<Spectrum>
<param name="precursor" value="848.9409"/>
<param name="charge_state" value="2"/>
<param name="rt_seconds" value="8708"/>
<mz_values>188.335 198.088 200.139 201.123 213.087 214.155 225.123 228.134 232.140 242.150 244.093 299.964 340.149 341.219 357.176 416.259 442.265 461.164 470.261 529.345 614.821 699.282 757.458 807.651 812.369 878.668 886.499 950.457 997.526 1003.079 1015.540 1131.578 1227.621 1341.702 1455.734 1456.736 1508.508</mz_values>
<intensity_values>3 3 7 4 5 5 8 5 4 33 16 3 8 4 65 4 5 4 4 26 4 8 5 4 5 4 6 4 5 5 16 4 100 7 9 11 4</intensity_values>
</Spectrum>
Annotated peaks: y2 = 232.140, y4 = 416.259, y5 = 529.345, y7 = 757.458, y8 = 886.499, y9 = 1015.540, y11 = 1227.621, y13 = 1455.734, b2 = 242.150, b3 = 357.176, b4 = 470.261, y9-H2O = 997.526, b2-NH3 = 225.123, b3-NH3 = 340.149, a2 = 214.155, a4 = 442.265, int PD = 213.087, int QD = 244.093, int PDEELD = 699.282, y13 13C = 1456.736
Rank 1: LQDIPDEELDLLAGR [99%]
Mods: none
Chemical formula: C73H121N19O27
Monoisotopic mass: 1695.8679 Da
Mass error: -0.4 ppm
Intensity explained: 83%
Bonds covered: 9 of 14
Protein match: Alpha-amylase family protein (CT0304, Q8KFM2)
Residues: 325-339
Neutral mass: 1695.867 Da

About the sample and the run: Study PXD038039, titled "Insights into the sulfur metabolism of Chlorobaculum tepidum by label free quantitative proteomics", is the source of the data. Taxonomy: Chlorobaculum tepidum TLS. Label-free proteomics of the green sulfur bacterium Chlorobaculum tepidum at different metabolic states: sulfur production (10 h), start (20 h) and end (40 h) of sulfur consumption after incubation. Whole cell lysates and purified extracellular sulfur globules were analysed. The sample: material: whole cell lysate; time: 40 hours post incubation. Digestion protease: trypsin. Fragmentation method: HCD.